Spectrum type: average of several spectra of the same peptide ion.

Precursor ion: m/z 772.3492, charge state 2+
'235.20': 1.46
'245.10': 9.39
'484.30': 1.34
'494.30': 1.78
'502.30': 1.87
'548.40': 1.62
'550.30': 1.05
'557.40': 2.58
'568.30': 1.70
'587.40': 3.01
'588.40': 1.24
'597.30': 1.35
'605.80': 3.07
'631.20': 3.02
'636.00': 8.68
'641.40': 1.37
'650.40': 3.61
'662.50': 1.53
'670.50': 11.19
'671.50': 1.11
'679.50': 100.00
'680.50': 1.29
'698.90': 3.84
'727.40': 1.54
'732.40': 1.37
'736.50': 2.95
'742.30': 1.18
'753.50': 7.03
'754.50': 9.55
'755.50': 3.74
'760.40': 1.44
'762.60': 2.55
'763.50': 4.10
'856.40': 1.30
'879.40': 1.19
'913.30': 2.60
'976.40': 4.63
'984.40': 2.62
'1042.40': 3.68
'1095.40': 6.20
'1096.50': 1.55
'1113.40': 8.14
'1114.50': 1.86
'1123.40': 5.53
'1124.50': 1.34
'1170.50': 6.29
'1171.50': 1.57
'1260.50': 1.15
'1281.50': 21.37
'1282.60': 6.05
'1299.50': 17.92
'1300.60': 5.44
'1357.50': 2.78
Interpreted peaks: y2+ 245.10, y5+ 631.20, y8+ 976.40, y9+ 1123.40, y11+ 1357.50, y11++ 679.50, b8+ 913.30, b9+ 1042.40, b10+ 1170.50, b11+ 1299.50, b11++ 650.40, b12++ 698.90, y11-H2O++ 670.50, b11-H2O+ 1281.50, parent-H2O++ 763.50, y9+ 13C 1124.50, b10+ 13C 1171.50, b11+ 13C 1300.60
Candidate sequences:
1) SVPHFSEEEKEPE (prob. 99%)
PTMs: none; Backbone bonds with an ion: 8 of 12; Taxon: Rattus norvegicus; Order not fixed by the main ion series: S1-V2, P3-H4, S6-E8

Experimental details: Organism(s): Rattus norvegicus. Ion dissociation was performed by CID. Expect fragment mass errors of up to 0.5 m/z.